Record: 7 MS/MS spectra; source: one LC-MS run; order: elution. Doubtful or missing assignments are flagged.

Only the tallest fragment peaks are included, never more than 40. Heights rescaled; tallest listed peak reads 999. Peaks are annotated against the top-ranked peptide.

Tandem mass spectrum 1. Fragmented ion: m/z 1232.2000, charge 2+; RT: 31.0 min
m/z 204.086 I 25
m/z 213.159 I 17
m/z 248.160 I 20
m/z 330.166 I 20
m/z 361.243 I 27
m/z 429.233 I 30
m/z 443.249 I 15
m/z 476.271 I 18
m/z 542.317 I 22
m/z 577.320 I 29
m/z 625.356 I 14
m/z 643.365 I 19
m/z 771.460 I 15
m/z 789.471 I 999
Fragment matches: no ion series assigned
Candidate: unassigned
Measured neutral mass: 2462.385 Da

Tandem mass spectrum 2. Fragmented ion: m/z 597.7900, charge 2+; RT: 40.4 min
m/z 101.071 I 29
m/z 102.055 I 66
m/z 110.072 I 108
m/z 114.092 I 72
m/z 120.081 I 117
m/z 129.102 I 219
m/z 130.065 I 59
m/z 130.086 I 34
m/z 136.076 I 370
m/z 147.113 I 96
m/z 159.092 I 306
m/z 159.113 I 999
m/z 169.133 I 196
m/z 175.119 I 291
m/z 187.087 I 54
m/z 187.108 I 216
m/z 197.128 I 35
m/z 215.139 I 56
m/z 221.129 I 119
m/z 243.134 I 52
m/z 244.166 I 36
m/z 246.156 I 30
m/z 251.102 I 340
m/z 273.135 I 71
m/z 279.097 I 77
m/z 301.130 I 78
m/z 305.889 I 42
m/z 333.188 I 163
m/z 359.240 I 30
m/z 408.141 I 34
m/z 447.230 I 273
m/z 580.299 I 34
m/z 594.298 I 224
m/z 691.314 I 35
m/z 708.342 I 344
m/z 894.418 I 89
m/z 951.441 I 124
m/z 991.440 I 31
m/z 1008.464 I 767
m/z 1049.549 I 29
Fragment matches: 175.119 y1 +R, 447.230 y4 +GSQ, 594.298 y5 +F, 708.342 y6 +N, 894.418 y7 +W, 951.441 y8 +G, 1008.464 y9 +G, 187.108 b2 +SV, 691.314 y6-NH3, 991.440 y9-NH3, 159.113 a2, 273.135 internal WN-CO, 301.130 internal WN, 101.071 immonium Q, 120.081 immonium F, 159.092 immonium W
Candidate: SVGGWNFGSQR - 99%
Chemical formula: C52H75N17O16 | Share of listed intensity explained: 63% | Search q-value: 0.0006 | Measured neutral mass: 1193.565 Da | Specificity: one end was not made by the enzyme | Stretches of unproven order: S1-V2, G8-Q10

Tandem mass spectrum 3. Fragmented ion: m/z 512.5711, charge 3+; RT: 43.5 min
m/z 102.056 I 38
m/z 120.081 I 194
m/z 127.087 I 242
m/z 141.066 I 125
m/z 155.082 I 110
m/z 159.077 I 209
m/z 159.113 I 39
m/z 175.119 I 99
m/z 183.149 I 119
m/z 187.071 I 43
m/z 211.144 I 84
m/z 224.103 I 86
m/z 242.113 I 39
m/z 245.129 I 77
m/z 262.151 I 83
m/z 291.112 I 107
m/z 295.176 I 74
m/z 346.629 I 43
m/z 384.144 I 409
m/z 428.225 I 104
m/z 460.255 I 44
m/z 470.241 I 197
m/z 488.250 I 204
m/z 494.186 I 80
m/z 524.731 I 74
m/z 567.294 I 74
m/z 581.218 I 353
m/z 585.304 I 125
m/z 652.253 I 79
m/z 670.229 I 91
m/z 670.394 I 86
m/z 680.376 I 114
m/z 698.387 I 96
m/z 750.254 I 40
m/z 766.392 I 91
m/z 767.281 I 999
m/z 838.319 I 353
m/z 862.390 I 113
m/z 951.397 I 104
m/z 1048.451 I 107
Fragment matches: 175.119 y1 +R, 262.151 y2 +S, 670.229 y3 +C[+305.0682], 767.281 y4 +P, 384.144 y4(2+), 838.319 y5 +A, 951.397 y6 +L, 1048.451 y7 +P, 524.731 y7(2+), 155.082 b2 +GP, 242.113 b3 +S, 488.250 b5 +VF, 585.304 b6 +P, 698.387 b7 +L, 750.254 y4-NH3, 224.103 b3-H2O, 470.241 b5-H2O, 567.294 b6-H2O, 680.376 b7-H2O, 127.087 a2, 460.255 a5, 670.394 a7, 183.149 internal PL-CO, 211.144 internal PL, 245.129 internal FP, 120.081 immonium F
Candidate: GPSVFPLAPC[+305.0682]SR - 40%
Measured neutral mass: 1534.691 Da

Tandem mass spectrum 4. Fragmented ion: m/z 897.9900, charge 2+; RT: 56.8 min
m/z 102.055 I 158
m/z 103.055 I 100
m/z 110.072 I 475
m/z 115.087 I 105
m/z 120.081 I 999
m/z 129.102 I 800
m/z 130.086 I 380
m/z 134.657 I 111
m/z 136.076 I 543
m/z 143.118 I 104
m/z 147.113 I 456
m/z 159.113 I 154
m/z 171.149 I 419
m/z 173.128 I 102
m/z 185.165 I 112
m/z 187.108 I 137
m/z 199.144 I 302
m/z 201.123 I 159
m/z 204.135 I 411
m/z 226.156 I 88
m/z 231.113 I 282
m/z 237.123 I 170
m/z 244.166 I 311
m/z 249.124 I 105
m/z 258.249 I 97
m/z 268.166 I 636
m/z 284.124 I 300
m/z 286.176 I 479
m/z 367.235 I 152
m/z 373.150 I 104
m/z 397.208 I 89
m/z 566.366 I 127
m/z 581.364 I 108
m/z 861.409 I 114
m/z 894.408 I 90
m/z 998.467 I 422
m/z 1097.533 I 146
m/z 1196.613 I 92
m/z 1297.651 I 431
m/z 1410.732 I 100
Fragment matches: 147.113 y1 +K, 204.135 y2 +G, 861.409 y7, 998.467 y8 +H, 1097.533 y9 +V, 1196.613 y10 +V, 1297.651 y11 +T, 1410.732 y12 +L, 199.144 b2 +VV, 286.176 b3 +S, 129.102 y1-H2O, 130.086 y1-NH3, 187.108 y2-NH3, 268.166 b3-H2O, 367.235 b4-H2O, 581.364 b6-H2O, 171.149 a2, 173.128 internal TV-CO, 201.123 internal TV, 110.072 immonium H
Candidate: VVSVLTVVHQDWLN[Deamidated]GK - 95%
Chemical formula: C82H131N21O24 | Share of listed intensity explained: 60% | Measured neutral mass: 1793.965 Da | Stretches of unproven order: Q10-N14

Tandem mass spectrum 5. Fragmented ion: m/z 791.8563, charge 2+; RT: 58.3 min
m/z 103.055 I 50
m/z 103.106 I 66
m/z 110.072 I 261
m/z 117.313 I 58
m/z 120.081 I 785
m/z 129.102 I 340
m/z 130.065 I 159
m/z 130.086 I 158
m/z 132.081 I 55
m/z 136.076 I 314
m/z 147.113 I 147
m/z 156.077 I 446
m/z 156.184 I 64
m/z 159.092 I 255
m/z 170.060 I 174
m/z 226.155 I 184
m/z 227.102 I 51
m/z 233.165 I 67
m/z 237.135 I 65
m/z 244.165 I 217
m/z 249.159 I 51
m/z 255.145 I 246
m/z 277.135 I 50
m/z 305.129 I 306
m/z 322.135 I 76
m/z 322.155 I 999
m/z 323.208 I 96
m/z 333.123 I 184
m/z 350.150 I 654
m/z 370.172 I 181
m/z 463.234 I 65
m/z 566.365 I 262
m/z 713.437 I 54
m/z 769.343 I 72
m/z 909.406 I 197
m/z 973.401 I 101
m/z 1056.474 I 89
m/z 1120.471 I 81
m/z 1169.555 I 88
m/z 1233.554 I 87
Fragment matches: 156.077 y1 +H, 255.145 y2 +V, 370.172 y3 +D, 769.343 y7, 973.401 y9 +GM[Oxidation], 1120.471 y10 +F, 1233.554 y11 +L, 350.150 b2 +WY, 463.234 b3 +L, 237.135 y2-H2O, 909.406 y9-CH4SO, 1056.474 y10-CH4SO, 1169.555 y11-CH4SO, 322.155 a2, 110.072 immonium H, 120.081 immonium F, 136.076 immonium Y, 159.092 immonium W
Candidate: WYLFGM[Oxidation]GNEVDVH - 99%
Chemical formula: C73H99N17O21S | Share of listed intensity explained: 63% | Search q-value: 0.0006 | Measured neutral mass: 1581.698 Da | Specificity: one end was not made by the enzyme | Stretches of unproven order: W1-Y2, G5-M6, G7-V10

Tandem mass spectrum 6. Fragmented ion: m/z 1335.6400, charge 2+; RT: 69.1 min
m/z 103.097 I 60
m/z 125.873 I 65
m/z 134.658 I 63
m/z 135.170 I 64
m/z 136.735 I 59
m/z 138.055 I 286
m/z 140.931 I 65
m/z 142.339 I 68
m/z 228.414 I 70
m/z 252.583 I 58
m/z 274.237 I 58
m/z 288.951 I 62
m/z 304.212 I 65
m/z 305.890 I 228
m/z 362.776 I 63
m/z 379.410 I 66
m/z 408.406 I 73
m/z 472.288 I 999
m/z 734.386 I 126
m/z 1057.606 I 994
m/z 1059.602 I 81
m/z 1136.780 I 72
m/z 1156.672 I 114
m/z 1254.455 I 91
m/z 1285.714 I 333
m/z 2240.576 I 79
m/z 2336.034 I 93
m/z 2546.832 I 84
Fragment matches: 472.288 y4, 734.386 y6 +FD, 1057.606 y9 +PLI, 1156.672 y10 +V, 1285.714 y11 +E, 1254.455 b10-NH3
Candidate: QEYSENNENYIEVPLIFDPVTR via the M+1 peak - 40%; or QEYSENN[Deamidated]ENYIEVPLIFDPVTR - 5%; or QEYSEN[Deamidated]NENYIEVPLIFDPVTR - 5%
Measured neutral mass: 2669.265 Da (M+1 peak)

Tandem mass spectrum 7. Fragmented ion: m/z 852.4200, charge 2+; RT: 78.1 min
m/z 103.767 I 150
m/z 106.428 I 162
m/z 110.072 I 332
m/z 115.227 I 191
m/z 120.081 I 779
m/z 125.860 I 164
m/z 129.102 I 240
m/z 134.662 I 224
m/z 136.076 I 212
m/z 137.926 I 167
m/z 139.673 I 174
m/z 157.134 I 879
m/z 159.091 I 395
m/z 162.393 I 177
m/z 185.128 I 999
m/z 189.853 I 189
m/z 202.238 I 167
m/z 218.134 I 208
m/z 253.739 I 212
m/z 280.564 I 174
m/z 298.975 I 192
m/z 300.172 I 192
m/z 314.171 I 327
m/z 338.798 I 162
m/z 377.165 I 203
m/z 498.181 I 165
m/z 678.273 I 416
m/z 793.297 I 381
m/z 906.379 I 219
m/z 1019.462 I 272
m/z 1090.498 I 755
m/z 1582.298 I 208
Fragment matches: 377.165 y3 +DDK, 678.273 y5 +WD, 793.297 y6 +D, 906.379 y7 +I, 1019.462 y8 +L, 1090.498 y9 +A, 185.128 b2 +AL, 314.171 b3 +E, 129.102 y1-H2O, 157.134 a2, 300.172 internal WL, 159.091 immonium W
Candidate: ALEWLALIDWDDDK via the M+1 peak - 99%
Chemical formula: C79H115N17O25 | Share of listed intensity explained: 54% | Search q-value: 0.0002 | Measured neutral mass: 1702.825 Da (M+1 peak) | Stretches of unproven order: A1-L2, W4-L5, W10-D11, D12-K14

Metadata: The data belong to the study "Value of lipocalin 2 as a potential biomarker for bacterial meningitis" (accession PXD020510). organism=Homo sapiens. Recorded for this sample: material: cerebrospinal fluid. The protease used was trypsin. The spectra were recorded on Q Exactive HF.